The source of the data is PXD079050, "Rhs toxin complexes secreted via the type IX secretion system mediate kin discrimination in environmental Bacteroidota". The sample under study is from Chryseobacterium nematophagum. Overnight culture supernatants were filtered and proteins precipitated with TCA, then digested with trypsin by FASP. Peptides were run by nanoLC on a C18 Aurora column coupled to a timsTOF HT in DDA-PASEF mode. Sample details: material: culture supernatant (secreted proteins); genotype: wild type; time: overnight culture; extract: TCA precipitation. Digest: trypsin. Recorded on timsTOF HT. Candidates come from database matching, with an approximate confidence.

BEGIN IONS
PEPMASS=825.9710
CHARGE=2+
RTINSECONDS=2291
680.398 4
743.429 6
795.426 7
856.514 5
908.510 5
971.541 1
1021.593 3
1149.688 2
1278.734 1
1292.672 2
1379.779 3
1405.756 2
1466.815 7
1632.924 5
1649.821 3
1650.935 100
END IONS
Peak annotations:
680.398	y6+
743.429	b7+
795.426	y7+
856.514	b8+
908.510	y8+
971.541	b9+
1021.593	y9+
1149.688	y10+
1278.734	y11+
1292.672	b12+
1379.779	y12+
1405.756	b13+
1466.815	y13+
1650.935	precursor+
Peptide candidates:
1. AISTEKLIN[Deamidated]GTYIVK: 0.99
PTMs: deamidation on N9
Formula: C75H127N17O24
Calculated mass: 1649.9240 Da
Matched intensity: 95%
From protein: T9SS C-terminal target domain-containing protein (D1632_13320, A0A3M7L755)
Order not shown by the fragments: A1-I2, G10-Y12, V14-K15